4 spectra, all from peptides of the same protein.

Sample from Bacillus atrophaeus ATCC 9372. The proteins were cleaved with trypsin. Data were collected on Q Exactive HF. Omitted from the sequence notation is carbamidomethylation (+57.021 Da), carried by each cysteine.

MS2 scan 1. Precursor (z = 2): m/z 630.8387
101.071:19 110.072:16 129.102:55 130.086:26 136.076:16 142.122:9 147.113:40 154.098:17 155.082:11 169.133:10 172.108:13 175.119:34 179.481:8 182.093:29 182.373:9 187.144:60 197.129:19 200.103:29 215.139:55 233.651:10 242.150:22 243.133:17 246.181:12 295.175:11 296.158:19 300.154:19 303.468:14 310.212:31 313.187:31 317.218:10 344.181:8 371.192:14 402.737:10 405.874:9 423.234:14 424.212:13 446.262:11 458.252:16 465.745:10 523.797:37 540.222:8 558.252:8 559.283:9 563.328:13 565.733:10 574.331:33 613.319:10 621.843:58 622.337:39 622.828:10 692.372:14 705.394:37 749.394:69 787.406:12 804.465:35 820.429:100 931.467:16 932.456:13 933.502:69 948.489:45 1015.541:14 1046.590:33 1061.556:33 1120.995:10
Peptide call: QALQAGEQFIR
Estimated probability: 0.99
Not ruled out: none
Fragment annotation:
101.071,a1
172.108,a2
175.119,y1
182.093,b2-H2O
200.103,b2
242.150,internal LQ
295.175,b3-H2O
296.158,b3-NH3
313.187,b3
423.234,b4-H2O
465.745,y8-H2O^2+
563.328,y4
692.372,y5
749.394,y6
820.429,y7
931.467,y8-NH3
948.489,y8
Further peaks fit a co-eluting peptide: LTIEVMKEAVK (2+), giving y1 147.113, b2 215.139, y2 246.181, y3 317.218, y4 446.262, y6 705.394, y7 804.465, y8 933.502, b9 1015.541, y9 1046.590

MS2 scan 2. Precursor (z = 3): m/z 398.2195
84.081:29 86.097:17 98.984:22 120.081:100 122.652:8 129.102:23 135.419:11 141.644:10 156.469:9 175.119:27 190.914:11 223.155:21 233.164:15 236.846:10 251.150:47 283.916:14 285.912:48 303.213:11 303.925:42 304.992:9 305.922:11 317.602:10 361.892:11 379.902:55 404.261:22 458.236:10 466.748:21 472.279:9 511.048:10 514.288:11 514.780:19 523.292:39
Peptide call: FLRNEETKR
Estimated probability: 0.99
Not ruled out: none
Fragment annotation:
84.081,imm(K-NH3)
86.097,imm(L/I)
120.081,imm(F)
175.119,y1
233.164,a2
303.213,y2
404.261,y3
458.236,y7-NH3^2+
466.748,y7^2+
514.288,y8-H2O^2+
514.780,y8-NH3^2+
523.292,y8^2+

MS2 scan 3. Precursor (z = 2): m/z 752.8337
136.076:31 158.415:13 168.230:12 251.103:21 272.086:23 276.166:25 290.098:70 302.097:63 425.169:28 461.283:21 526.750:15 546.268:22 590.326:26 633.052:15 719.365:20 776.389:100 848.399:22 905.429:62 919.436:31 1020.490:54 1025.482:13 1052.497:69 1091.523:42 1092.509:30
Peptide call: SSDYFEGEEGKTR
Estimated probability: 0.99
Not ruled out: none
Fragment annotation:
136.076,imm(Y)
272.086,b3-H2O
276.166,y2
290.098,b3
461.283,y4
526.750,y9^2+
590.326,y5
719.365,y6
776.389,y7
905.429,y8
1052.497,y9

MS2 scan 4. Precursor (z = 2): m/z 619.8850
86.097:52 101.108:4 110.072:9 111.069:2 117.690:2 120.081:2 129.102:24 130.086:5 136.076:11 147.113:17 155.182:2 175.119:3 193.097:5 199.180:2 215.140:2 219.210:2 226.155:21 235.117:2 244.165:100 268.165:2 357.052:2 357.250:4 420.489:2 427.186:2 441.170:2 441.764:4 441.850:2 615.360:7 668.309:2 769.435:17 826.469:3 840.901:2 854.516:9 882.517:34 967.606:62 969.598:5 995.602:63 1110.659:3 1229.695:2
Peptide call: RIPFTPGLIPK
Estimated probability: 0.99
Not ruled out: none
Fragment annotation:
86.097,imm(L/I)
101.108,imm(K)
120.081,imm(F)
129.102,y1-H2O
130.086,y1-NH3
147.113,y1
226.155,y2-H2O
244.165,y2
268.165,internal PGL
357.250,y3
441.764,b8^2+
615.360,b5
769.435,b7
854.516,y8-H2O
882.517,b8
967.606,a9
995.602,b9

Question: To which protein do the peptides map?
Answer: DUF445 family protein (BATR1942_02515, A0ABM5LUG1).

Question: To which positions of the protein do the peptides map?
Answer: RIPFTPGLIPK (42-52), QALQAGEQFIR (87-97), SSDYFEGEEGKTR (173-185), FLRNEETKR (224-232).

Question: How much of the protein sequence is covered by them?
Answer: Together they cover 44 out of 377 residues (12%).